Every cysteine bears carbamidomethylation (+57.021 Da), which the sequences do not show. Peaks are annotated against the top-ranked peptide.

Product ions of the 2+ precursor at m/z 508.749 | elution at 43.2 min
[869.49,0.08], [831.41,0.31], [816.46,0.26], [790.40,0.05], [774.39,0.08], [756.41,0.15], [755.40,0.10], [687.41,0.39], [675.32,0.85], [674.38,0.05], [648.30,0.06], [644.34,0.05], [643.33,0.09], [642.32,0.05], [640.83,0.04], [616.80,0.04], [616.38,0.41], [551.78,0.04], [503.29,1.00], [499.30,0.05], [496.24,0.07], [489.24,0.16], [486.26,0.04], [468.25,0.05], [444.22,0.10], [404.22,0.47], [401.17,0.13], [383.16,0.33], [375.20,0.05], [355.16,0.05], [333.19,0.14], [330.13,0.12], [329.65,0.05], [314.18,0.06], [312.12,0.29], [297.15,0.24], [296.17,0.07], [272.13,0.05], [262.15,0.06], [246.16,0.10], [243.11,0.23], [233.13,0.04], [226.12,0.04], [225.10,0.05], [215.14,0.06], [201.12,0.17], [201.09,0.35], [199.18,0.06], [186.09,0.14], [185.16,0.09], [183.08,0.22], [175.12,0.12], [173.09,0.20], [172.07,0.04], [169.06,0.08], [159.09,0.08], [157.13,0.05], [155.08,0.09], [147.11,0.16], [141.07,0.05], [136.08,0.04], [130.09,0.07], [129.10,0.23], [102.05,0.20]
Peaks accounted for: [(175.12, "y1"), (246.16, "y2"), (375.20, "y3"), (489.24, "y4"), (675.32, "y5"), (774.39, "y6"), (831.41, "y7"), (186.09, "b2"), (243.11, "b3"), (329.65, "y5-NH3^2+"), (169.06, "b2-NH3"), (225.10, "b3-H2O"), (102.05, "E immonium"), (159.09, "W immonium")]
Top candidate: ANGVWNEAR [high, 99%]
Modified residues: none; Monoisotopic mass: 1015.4835 Da; Matched intensity: 26%; Backbone bonds with an ion: 7 of 8; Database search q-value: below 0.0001

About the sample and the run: Proteins were cut into peptides with trypsin. Peptides were fragmented with HCD and the spectra were recorded on Orbitrap Exploris 480.